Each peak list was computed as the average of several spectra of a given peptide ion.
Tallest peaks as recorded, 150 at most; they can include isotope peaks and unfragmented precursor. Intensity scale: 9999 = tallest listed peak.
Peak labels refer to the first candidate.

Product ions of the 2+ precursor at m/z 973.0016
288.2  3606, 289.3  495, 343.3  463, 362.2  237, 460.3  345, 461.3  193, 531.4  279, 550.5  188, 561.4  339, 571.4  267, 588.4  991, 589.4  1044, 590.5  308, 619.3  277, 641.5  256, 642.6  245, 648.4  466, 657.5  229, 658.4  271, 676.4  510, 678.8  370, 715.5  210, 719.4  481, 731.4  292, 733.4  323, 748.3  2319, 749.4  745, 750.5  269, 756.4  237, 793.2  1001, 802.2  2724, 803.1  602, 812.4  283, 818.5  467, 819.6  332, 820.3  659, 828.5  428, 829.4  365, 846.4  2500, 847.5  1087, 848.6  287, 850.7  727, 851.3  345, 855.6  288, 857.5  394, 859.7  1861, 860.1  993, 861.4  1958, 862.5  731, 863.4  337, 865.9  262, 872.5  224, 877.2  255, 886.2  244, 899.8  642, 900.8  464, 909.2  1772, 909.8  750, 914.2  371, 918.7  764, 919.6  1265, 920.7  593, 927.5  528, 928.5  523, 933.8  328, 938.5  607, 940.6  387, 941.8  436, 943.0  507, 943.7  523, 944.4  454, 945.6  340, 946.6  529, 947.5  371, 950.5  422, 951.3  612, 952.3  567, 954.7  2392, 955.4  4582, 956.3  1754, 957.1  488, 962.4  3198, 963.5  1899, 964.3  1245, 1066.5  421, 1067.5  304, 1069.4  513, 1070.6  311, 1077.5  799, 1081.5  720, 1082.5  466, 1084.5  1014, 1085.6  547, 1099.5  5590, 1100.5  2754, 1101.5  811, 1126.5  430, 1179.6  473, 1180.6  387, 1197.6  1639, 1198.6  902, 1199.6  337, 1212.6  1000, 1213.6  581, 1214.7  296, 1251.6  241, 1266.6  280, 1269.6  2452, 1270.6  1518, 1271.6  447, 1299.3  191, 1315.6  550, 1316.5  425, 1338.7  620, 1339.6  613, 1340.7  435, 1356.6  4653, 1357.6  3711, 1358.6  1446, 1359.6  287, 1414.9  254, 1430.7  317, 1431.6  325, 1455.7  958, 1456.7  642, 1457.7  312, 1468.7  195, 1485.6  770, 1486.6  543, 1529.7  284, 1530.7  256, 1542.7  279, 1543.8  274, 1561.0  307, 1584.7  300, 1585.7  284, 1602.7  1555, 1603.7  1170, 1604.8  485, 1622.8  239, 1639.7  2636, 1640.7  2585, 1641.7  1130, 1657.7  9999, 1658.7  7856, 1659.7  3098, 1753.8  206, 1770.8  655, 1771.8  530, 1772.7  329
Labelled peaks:
ion	m/z
y2 +IR	288.2
y4 +GD	460.3
y6 +GA	588.4
y7 +C(+57.02)	748.3
y8 +L	861.4
y9 +T	962.4
y10 +H	1099.5
y11 +L	1212.6
y12 +G	1269.6
y13 +S	1356.6
y14 +V	1455.7
y15 +F	1602.7
y16²⁺ +D	859.7
y17²⁺ +V	909.2
b5	589.4
b6 +S	676.4
b7 +G	733.4
b8 +L	846.4
b10 +HT	1084.5
b11 +L	1197.6
b14 +C(+57.02)GA	1485.6
b15 +G	1542.7
b16 +D	1657.7
b17 +I	1770.8
y9-H2O	944.4
y10-H2O	1081.5
y12-H2O	1251.6
y15-H2O	1584.7
b8-H2O	828.5
b10-H2O	1066.5
b11-H2O	1179.6
b14-NH3	1468.7
b16-H2O	1639.7
b17-NH3	1753.8
a6	648.4
a8	818.5
b5 iso1	590.5
y7 iso1	749.4
b8 iso1	847.5
y8 iso1	862.5
y9-H2O iso1	945.6
y9 iso1	963.5
b10 iso1	1085.6
y10 iso1	1100.5
b11 iso1	1198.6
y11 iso1	1213.6
y12 iso1	1270.6
y14 iso1	1456.7
b14 iso1	1486.6
b15 iso1	1543.8
y15 iso1	1603.7
b16 iso1	1658.7
b17 iso1	1771.8
Peptide: KVDFVSGLHTLC(+57.02)GAGDIR
How sure: 99%
Modified residues: carbamidomethylation on C12
Formula: C84H137N25O26S
Backbone bonds with an ion: 16 of 17

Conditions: The specimen is from Rattus norvegicus. The experiment used CID for fragmentation. Fragments were measured at unit resolution, so match them within 0.5 m/z.